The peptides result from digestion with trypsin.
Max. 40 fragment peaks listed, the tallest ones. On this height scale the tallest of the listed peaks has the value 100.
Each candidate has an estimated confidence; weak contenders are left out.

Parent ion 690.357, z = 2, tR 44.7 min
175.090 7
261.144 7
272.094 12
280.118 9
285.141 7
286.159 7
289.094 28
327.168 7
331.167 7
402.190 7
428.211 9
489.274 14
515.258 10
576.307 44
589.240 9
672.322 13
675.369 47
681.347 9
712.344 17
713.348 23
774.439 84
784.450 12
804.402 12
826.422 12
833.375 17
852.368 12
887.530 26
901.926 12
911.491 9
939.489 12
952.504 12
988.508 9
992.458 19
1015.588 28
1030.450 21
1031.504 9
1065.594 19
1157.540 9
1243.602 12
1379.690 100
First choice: GFC(cam)QLVVSSNLR (99%)
PTMs: carbamidomethylation on C3; Chemical formula: C59H98N18O18S; Backbone bonds with an ion: 6 of 11
Peak identities: y4 (489.274), y5 (576.307), y6 (675.369), y7 (774.439), y8 (887.530), y9 (1015.588), b7 (804.402), b5-NH3 (589.240), parent-H2O 2+ (681.347)